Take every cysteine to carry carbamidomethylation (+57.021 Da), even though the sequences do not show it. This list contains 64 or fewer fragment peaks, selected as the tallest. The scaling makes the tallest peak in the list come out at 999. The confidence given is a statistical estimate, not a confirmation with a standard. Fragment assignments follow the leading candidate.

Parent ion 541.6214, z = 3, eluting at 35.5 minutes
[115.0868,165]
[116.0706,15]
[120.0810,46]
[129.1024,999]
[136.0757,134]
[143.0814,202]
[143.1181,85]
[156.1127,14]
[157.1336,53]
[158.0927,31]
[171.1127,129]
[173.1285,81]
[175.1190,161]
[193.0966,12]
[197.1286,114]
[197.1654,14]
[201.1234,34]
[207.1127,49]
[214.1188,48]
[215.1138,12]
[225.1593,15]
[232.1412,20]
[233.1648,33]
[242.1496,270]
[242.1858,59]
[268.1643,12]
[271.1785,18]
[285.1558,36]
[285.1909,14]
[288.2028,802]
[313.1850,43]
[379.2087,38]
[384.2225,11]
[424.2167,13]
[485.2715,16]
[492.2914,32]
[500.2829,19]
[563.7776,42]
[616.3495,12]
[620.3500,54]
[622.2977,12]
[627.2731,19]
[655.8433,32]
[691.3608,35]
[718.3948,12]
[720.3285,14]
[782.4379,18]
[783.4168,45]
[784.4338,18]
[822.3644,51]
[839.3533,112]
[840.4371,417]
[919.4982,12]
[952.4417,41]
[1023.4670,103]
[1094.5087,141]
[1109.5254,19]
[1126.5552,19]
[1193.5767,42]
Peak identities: 115.0868 [a2] | 143.0814 [b2] | 158.0927 [y1-17] | 175.1190 [y1] | 242.1496 [b3] | 271.1785 [y2-17] | 285.1909 [a4] | 288.2028 [y2] | 313.1850 [b4] | 384.2225 [b5] | 500.2829 [y4] | 563.7776 [y9^2] | 627.2731 [int PDEER] | 655.8433 [y11^2] | 691.3608 [y12^2] | 1109.5254 [y9-17] | 1126.5552 [y9]
First choice: AAVAAIPDEERPDLR 0.99
Modified residues: none
Elemental formula: C69H115N21O24
Explained intensity: 37%
Backbone bonds with an ion: 8 of 14
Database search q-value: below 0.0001
Order taken from the database: P7-R11, P12-D13

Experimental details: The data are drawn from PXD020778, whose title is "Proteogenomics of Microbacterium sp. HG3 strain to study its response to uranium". organism=Microbacterium sp. The digest was prepared with trypsin. Which instrument? Q Exactive HF.